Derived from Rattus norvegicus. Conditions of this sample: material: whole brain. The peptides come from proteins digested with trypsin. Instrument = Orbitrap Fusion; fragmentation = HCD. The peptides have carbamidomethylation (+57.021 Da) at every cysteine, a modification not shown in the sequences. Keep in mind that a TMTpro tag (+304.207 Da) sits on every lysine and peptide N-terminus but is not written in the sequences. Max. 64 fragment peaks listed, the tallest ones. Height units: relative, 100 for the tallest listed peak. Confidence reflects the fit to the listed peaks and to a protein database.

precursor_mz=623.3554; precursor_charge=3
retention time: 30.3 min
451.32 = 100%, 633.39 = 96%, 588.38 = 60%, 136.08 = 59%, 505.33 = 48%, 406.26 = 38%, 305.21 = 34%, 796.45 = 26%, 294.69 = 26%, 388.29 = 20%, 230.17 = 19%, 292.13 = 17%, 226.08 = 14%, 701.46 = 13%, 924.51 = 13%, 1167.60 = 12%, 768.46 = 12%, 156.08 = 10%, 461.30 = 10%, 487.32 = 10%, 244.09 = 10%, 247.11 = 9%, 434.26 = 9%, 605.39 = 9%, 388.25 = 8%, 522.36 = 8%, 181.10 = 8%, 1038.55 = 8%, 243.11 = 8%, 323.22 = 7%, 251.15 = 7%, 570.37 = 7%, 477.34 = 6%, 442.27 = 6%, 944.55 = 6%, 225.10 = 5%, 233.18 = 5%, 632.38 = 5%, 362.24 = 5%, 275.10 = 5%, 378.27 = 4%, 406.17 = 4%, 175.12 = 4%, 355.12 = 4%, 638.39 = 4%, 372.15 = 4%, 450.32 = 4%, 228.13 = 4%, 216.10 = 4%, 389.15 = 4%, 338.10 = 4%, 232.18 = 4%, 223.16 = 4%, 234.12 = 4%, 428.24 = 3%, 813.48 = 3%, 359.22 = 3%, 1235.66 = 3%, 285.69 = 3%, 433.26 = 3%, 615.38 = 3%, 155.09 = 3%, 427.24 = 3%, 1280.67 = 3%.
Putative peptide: TVQYQNELHK
ID confidence: 0.99
Modified residues: only the fixed ones
Molecular formula: C71[13C]14H136N18[15N]4O24
Share of listed intensity explained: 78%
Backbone bonds with an ion: 9 of 9
Protein: RAB22A, member RAS oncogene family (Predicted), isoform CRA_b (Rab22a, A0A9K3Y893)
Protein positions: 46-55
Order not fixed by the main ion series: none
Peak labels:
m/z 136.08: Imm-Y
m/z 216.10: int NE-CO
m/z 223.16: int LH-CO
m/z 226.08: int NE-H2O
m/z 228.13: int VQ
m/z 243.11: int QN
m/z 244.09: int NE
m/z 251.15: int LH
m/z 292.13: int QY
m/z 294.69: y2++
m/z 305.21: tag ion
m/z 372.15: int QNE
m/z 378.27: a1
m/z 406.17: int YQN
m/z 406.26: b1
m/z 451.32: y1
m/z 477.34: a2
m/z 487.32: b2-H2O
m/z 505.33: b2
m/z 570.37: y2-H2O
m/z 588.38: y2
m/z 605.39: a3
m/z 615.38: b3-H2O
m/z 633.39: b3
m/z 701.46: y3
m/z 768.46: a4
m/z 796.45: b4
m/z 813.48: y4-NH3
m/z 924.51: b5
m/z 944.55: y5
m/z 1038.55: b6
m/z 1167.60: b7
m/z 1235.66: y7
m/z 1280.67: b8